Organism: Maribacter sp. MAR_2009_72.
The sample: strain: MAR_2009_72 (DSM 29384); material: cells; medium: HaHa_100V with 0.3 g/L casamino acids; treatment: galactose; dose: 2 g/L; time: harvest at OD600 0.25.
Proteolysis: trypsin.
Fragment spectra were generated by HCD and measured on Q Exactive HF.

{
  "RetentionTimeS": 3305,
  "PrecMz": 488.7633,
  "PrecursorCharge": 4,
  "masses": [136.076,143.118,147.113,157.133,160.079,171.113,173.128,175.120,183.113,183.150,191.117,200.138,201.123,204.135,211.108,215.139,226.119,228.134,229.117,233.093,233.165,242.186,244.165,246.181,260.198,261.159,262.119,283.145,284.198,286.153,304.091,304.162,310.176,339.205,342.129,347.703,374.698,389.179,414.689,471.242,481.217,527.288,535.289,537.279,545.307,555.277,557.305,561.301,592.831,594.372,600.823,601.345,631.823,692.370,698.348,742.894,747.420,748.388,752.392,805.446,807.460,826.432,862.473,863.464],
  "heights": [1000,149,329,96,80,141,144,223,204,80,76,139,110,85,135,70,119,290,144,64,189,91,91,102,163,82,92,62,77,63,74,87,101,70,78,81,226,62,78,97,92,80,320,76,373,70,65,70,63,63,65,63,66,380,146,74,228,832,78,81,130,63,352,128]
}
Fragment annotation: 136.076 is Imm-Y, 147.113 is y1, 211.108 is y3-NH3++, 242.186 is b2, 310.176 is y2, 389.179 is internal-YPQ, 527.288 is y8++, 535.289 is y4, 555.277 is b9-NH3++, 600.823 is y9++, 698.348 is y5, 752.392 is b6, 826.432 is y6
Sequence: LKAFEYFLNKYPQYK
Estimated confidence: fairly confident
Next best: LNAFEYFLKKYPQYK - doubtful
Another sequence also explains some of the peaks.
Modifications: none
Molecular formula: C97H138N20O23
Calculated mass: 1951.0244 Da
Matched intensity: 26%